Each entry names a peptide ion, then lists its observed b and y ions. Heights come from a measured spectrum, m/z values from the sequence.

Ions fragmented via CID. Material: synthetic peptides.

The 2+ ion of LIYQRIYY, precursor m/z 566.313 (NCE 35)
182.081 13 y1
227.175 23 b2
345.145 41 y2
390.239 5 b3
394.245 6 b6^2
453.229 35 y6^2
458.229 2 y3
475.777 44 b7^2
509.771 2 y7^2
518.297 4 b4
614.330 12 y4
674.398 9 b5
742.388 15 y5
787.482 63 b6
905.452 100 y6
950.546 43 b7
1018.536 2 y7

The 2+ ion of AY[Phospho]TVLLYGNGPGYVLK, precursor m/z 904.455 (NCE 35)
260.197 1 y2
315.074 6 b2
359.265 6 y3
416.122 6 b3
515.190 9 b4
522.329 3 y4
579.350 2 y5
590.822 2 y11^2
628.274 25 b5
676.403 17 y6
696.898 4 y13^2
733.424 21 y7
741.358 46 b6
747.422 4 y14^2
847.467 12 y8
868.937 9 y15^2
961.443 6 b8
1067.552 100 y10
1075.486 11 b9
1132.507 9 b10
1180.636 49 y11
1229.560 2 b11
1286.582 2 b12
1293.720 23 y12
1392.789 4 y13
1449.645 6 b13
1493.836 3 y14
1548.713 6 b14
1661.797 9 b15

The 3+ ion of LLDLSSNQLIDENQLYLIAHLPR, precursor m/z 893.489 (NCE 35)
342.202 16 b3
385.256 3 y3
455.286 5 b4
522.315 3 y4
542.318 5 b5
593.352 10 y5
629.350 2 b6
669.388 2 y11^2
706.436 5 y6
733.909 5 y12^2
743.393 3 b7
791.423 24 y13^2
819.520 5 y7
847.965 26 y14^2
871.452 6 b8
904.507 35 y15^2
968.536 23 y16^2
982.583 5 y8
984.536 6 b9
1025.558 18 y17^2
1069.074 92 y18^2
1095.667 8 y9
1097.620 6 b10
1112.590 55 y19^2
1169.132 35 y20^2
1212.647 2 b11
1226.645 100 y21^2
1283.187 2 y22^2
1466.811 2 y12

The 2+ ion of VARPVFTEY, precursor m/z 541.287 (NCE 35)
182.081 37 y1
212.637 2 b4^2
311.124 9 y2
327.214 21 b3
386.229 9 b7^2
412.171 17 y3
424.267 1 b4
450.751 97 b8^2
456.235 2 y7^2
523.335 40 b5
559.240 9 y4
670.404 39 b6
755.361 21 y6
771.451 48 b7
900.494 100 b8
911.462 4 y7

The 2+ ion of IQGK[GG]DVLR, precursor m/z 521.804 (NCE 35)
175.119 5 y1
242.150 22 b2
288.203 5 y2
299.171 2 b3
387.271 9 y3
401.233 4 y6^2
465.262 45 y7^2
502.298 11 y4
541.309 4 b4
656.336 6 b5
744.436 5 y5
755.405 3 b6
801.458 100 y6
868.489 7 b7
929.516 3 y7

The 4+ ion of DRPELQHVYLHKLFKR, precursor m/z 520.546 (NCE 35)
175.119 20 y1
185.098 4 b3^2
249.619 4 b4^2
272.135 6 b2
282.187 4 y4^2
292.816 4 b7^3
303.214 6 y2
306.161 6 b5^2
314.540 6 y7^3
346.234 26 y5^2
369.188 10 b3
370.190 16 b6^2
401.917 4 y9^3
414.764 22 y6^2
417.888 6 b10^3
438.720 80 b7^2
447.603 26 y10^3
450.282 56 y3
463.574 56 b11^3
471.306 20 y7^2
488.254 44 b8^2
490.289 8 y11^3
498.231 60 b4
506.272 58 b12^3
527.984 8 y12^3
543.967 52 b13^3
552.837 46 y8^2
563.366 100 y4
569.786 38 b9^2
570.998 10 y13^3
592.990 16 b14^3
602.372 98 y9^2
603.349 62 y14^3
611.315 30 b5
626.328 50 b10^2
635.688 20 b15^3
655.383 10 y15^3
670.901 98 y10^2
691.461 24 y5
694.857 18 b11^2
734.930 4 y11^2
739.373 62 b6
758.905 4 b12^2
815.447 4 b13^2
828.520 8 y6
876.432 8 b7
888.981 4 b14^2
1104.668 6 y8
1251.648 4 b10

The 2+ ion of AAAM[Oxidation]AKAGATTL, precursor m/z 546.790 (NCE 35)
214.119 4 b3
233.150 27 y2
316.165 4 b7^2
331.198 2 y7^2
334.197 14 y3
344.676 2 b8^2
361.154 20 b4
380.195 1 b9^2
405.234 9 y4
430.718 15 b10^2
432.191 28 b5
440.234 18 y9^2
462.256 7 y5
475.752 100 y10^2
481.242 58 b11^2
511.271 24 y11^2
533.293 17 y6
560.286 12 b6
631.323 8 b7
661.388 40 y7
688.345 15 b8
732.425 39 y8
759.382 39 b9
860.429 42 b10
879.460 17 y9
950.498 9 y10
961.477 7 b11